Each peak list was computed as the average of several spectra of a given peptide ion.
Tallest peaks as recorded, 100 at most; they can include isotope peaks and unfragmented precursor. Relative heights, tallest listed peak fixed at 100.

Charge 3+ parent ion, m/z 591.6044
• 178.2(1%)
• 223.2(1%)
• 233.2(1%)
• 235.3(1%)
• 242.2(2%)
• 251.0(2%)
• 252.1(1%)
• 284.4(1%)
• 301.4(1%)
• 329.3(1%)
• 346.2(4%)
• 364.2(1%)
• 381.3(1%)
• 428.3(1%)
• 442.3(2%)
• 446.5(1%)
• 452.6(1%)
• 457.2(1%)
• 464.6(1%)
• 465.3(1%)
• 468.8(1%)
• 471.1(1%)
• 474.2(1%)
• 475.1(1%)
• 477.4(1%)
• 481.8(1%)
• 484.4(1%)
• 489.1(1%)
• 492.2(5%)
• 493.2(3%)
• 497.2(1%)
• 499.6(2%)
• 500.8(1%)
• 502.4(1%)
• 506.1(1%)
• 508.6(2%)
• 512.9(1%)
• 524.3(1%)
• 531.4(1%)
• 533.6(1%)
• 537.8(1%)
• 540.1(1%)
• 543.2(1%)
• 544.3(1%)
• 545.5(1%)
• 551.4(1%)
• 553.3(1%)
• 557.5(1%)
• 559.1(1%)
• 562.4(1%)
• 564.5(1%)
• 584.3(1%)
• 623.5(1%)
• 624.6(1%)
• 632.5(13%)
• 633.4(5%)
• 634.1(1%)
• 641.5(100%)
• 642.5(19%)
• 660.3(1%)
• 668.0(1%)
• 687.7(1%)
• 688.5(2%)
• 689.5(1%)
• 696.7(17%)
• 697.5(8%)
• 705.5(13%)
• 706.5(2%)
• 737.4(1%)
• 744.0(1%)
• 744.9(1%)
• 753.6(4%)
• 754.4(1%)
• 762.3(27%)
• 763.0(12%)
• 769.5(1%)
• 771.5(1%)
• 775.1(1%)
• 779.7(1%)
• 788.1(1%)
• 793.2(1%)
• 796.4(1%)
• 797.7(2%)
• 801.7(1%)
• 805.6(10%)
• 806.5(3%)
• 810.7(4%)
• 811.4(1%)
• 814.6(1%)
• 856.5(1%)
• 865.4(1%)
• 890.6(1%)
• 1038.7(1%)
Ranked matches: {"YSLQPADDNHSFGHGK": "secure, 99%"}
PTMs: none; Monoisotopic mass: 1771.7914 Da; Intensity explained: 61%; Bonds covered: 6 of 15
Ion assignments: y12 2+ = 641.5; y14 2+ = 762.3; y13-H2O 2+ or y13-NH3 2+ = 696.7; y6 or y12-H2O 2+ = 632.5; y13 2+ = 705.5; y15 2+ = 805.6; b4 = 492.2; b3-H2O = 346.2; y8 2+ = 442.3; b2 = 251.0; y9 2+ = 499.6

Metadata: The biological source of the sample is Escherichia coli. Peptides were fragmented with CID. Expect fragment mass errors of up to 0.5 m/z.